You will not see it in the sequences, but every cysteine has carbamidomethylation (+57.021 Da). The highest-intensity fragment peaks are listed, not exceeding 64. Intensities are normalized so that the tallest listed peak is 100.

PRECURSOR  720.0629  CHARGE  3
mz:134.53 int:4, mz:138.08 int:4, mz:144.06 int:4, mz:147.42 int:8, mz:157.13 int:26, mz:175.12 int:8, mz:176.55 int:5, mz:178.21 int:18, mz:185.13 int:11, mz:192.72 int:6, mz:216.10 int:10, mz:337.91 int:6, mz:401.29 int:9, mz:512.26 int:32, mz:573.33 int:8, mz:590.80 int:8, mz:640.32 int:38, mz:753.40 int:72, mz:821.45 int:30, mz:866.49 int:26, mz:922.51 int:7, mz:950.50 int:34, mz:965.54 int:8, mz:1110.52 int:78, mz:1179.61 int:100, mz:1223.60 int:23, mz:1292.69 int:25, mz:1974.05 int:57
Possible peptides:
1. ALANLRPADAADLLLQHAER | 0.90
Mods: none
Formula: C93H156N30O29
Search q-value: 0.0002
Protein: Uncharacterized protein LOC113506598 (LOC113506598, A0A7E5WYH3)
Position in protein: 475-494
Measured neutral mass: 2157.167 Da
Labelled peaks:
157.13  a_2
175.12  y_1
185.13  b_2
512.26  y_4
640.32  y_5
753.40  y_6
866.49  y_7
922.51  b_9
1179.61  b_12
1292.69  b_13
1974.05  y_18

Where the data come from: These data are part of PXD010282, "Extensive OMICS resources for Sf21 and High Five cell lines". The study covers Spodoptera frugiperda and Trichoplusia ni. Digestion was done with trypsin. The peak lists were processed by MaxQuant, which moves fragments of known charge to their 1+ m/z.